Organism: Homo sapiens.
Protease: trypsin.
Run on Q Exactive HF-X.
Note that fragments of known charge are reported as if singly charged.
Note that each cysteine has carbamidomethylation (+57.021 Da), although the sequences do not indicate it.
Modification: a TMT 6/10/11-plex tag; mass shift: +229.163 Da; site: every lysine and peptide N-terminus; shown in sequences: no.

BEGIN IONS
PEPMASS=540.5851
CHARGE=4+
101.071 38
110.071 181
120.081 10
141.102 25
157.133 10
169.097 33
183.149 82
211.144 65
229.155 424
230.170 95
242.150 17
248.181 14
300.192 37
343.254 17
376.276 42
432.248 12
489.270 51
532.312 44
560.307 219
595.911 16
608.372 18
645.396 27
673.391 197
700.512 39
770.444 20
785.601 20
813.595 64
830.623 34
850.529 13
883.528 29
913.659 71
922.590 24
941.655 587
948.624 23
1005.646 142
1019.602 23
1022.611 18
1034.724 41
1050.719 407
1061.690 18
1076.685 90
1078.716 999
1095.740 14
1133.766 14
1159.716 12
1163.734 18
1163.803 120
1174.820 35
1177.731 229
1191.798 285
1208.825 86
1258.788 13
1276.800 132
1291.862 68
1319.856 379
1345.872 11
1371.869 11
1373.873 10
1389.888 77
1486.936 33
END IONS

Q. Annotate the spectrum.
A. 376.28 y1 | 948.62 y4 | 1005.65 y5 | 1076.69 y6 | 1177.73 y7 | 1276.80 y8 | 1389.89 y9 | 1486.94 y10 | 432.25 b2 | 489.27 b3 | 560.31 b4 | 673.39 b5 | 770.44 b6 | 883.53 b7 | 1159.72 y7-H2O | 1258.79 y8-H2O | 1371.87 y9-H2O | 532.31 a4 | 645.40 a5 | 242.15 internal GAI | 101.07 imm. Q | 230.17 cleaved tag

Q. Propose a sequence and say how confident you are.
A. MAGAIPLVTAGSQKK
Confidence: 99%

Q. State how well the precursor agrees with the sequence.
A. The deviation from the calculated m/z of 540.5852 is -0.2 ppm.

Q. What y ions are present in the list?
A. y1, y4, y5, y6, y7, y8, y9 and y10.

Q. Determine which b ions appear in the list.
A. b2, b3, b4, b5, b6 and b7.